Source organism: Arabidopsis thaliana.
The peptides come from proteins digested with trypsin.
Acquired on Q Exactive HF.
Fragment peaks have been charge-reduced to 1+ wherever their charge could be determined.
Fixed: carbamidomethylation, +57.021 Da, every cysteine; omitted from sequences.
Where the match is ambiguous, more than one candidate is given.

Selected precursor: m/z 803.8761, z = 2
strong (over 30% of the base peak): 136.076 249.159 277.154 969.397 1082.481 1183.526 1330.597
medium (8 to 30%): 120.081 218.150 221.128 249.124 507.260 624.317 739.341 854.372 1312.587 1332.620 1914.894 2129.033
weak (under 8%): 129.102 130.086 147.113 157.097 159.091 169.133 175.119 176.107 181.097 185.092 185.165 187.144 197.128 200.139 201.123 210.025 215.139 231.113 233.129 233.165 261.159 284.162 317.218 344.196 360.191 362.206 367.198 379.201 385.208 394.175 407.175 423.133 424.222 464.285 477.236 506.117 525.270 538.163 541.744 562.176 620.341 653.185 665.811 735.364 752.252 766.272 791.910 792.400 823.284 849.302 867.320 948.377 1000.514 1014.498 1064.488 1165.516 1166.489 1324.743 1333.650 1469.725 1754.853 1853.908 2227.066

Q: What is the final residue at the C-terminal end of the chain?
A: K (lysine).

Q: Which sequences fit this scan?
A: YIFTIDDDCFVAK
Conf.: 99%

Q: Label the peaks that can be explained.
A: 147.113 -> y1 | 218.150 -> y2 | 317.218 -> y3 | 464.285 -> y4 | 624.317 -> y5 | 739.341 -> y6 | 854.372 -> y7 | 969.397 -> y8 | 1082.481 -> y9 | 541.744 -> y9++ | 1183.526 -> y10 | 1330.597 -> y11 | 277.154 -> b2 | 424.222 -> b3 | 525.270 -> b4 | 129.102 -> y1-H2O | 130.086 -> y1-NH3 | 200.139 -> y2-H2O | 201.123 -> y2-NH3 | 1165.516 -> y10-H2O | 1312.587 -> y11-H2O | 507.260 -> b4-H2O | 620.341 -> b5-H2O | 735.364 -> b6-H2O | 249.159 -> a2 | 187.144 -> int TI-CO | 197.128 -> int TI-H2O | 215.139 -> int TI | 221.128 -> int FT-CO | 231.113 -> int FT-H2O | 233.165 -> int IF-CO | 249.124 -> int FT | 261.159 -> int IF | 344.196 -> int IFT-H2O | 362.206 -> int IFT | 407.175 -> int CFV | 423.133 -> int DCF | 477.236 -> int FTID | 506.117 -> int DDDC | 538.163 -> int DDCF | 120.081 -> Imm-F | 136.076 -> Imm-Y

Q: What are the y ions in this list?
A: y1, y2, y3, y4, y5, y6, y7, y8, y9, y10 and y11.

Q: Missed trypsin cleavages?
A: None were missed.

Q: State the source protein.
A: UDP-arabinopyranose mutase 2 (RGP2, Q9LFW1), residues 105 to 117 (not unique: other genes encoding it, 1).

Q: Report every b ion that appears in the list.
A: b2, b3 and b4.